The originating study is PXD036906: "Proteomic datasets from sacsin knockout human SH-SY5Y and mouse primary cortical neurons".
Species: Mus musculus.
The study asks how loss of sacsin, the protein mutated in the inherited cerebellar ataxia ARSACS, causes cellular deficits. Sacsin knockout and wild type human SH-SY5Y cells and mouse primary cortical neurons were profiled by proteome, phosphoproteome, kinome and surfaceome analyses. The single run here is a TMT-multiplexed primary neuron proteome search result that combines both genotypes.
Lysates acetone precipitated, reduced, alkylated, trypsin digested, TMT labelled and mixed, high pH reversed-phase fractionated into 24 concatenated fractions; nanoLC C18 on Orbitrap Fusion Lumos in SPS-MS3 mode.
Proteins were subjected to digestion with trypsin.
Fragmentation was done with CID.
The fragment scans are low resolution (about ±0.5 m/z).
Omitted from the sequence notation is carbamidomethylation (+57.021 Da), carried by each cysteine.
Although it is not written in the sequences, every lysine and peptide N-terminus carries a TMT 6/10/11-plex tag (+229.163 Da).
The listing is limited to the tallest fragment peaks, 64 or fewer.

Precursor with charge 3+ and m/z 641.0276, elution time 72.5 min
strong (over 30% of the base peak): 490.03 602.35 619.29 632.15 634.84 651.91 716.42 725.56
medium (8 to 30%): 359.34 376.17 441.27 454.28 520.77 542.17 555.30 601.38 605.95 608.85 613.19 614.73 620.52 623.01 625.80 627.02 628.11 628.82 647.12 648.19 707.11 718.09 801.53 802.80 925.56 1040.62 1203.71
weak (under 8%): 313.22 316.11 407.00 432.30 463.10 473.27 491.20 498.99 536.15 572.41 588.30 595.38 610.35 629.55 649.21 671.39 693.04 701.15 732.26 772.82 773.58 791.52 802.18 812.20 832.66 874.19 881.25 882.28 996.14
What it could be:
#1 EPVGLSIDYVENK	99%
Modifications: only the fixed ones
Molecular formula: C81[13C]8H143N17[15N]2O27
Mass error: -0.0 ppm
Matched intensity: 56%
Cleavages seen: 7 of 12
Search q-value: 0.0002
Protein match: Low-density lipoprotein receptor-related protein 1B (Lrp1b, Q9JI18)
Location: 1734-1746
Neutral mass: 1920.061 Da
Ions assigned: b1 or y1-NH3 (359.34), y1 (376.17), y5++ (441.27), b7-H2O++ (454.28), y2-NH3 (473.27), y2 (490.03), y2 iso1 (491.20), y6++ (498.99), b8++ (520.77), b3 or y7++ (555.30), y3-H2O (601.38), b9++ (602.35), y3 (619.29), prec-H2O+++ (634.84), b10++ (651.91), b11++ (716.42), b5 (725.56), y5 (881.25), b7 (925.56), b8 (1040.62), b9 (1203.71)